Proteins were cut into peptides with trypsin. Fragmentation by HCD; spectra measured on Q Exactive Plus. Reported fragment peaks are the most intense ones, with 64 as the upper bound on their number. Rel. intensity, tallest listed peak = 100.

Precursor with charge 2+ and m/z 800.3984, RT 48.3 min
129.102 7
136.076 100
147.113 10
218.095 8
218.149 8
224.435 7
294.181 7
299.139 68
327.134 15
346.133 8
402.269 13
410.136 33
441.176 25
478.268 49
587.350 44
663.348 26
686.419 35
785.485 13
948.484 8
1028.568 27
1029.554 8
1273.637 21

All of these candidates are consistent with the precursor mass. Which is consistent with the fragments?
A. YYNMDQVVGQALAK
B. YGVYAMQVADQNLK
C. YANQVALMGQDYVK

The answer is A. b and y ions matched in the spectrum: 9 for A, 1 for B and 1 for C.

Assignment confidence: 0.99
Annotated peaks: 129.10 is y1-H2O | 136.08 is immonium Y | 147.11 is y1 | 218.15 is y2 | 299.14 is a2 | 327.13 is b2 | 402.27 is y4 | 441.18 is b3 | 587.35 is y6 | 686.42 is y7 | 785.49 is y8 | 1028.57 is y10